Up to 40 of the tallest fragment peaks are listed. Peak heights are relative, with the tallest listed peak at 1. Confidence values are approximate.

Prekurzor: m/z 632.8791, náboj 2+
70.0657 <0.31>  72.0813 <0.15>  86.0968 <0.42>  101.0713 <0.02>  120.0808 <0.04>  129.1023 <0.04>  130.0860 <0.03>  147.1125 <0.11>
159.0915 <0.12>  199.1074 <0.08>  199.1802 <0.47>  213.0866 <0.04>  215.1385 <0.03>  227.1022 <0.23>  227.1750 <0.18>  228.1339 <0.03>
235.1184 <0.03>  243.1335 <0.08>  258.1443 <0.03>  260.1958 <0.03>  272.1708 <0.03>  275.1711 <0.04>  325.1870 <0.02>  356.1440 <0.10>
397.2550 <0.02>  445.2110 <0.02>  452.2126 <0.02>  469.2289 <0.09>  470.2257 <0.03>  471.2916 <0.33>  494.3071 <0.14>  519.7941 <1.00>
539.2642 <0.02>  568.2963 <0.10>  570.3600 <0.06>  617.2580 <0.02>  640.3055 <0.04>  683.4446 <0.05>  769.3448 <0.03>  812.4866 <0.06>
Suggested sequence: IIPEELVPVQK (about even); alternatively LIPEELVPVQK (about even)
Observed mass: 1263.744 Da
Assignments (top candidate): 147.1125 y1, 275.1711 y2, 471.2916 y4, 570.3600 y5, 683.4446 y6, 812.4866 y7, 519.7941 y9++, 227.1750 b2, 129.1023 y1-H2O, 130.0860 y1-NH3, 258.1443 y2-NH3, 199.1802 a2, 199.1074 internal PE-CO, 215.1385 internal EL-CO, 227.1022 internal PE, 228.1339 internal VQ, 243.1335 internal EL, 325.1870 internal PVQ, 356.1440 internal PEE, 469.2289 internal IPEE, 568.2963 internal PEELV, 70.0657 immonium P, 72.0813 immonium V, 86.0968 immonium L/I, 101.0713 immonium Q

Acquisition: Sample species: Cryptococcus neoformans VNI. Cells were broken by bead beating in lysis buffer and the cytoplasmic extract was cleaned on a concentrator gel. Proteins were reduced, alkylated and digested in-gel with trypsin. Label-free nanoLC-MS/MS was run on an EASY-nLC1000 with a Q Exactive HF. Recorded for this sample: strain: clinical isolate 2807 (VNI); material: cytoplasmic protein extract of yeast cells; medium: minimal medium. For digestion, trypsin was used. These spectra were measured on Q Exactive HF.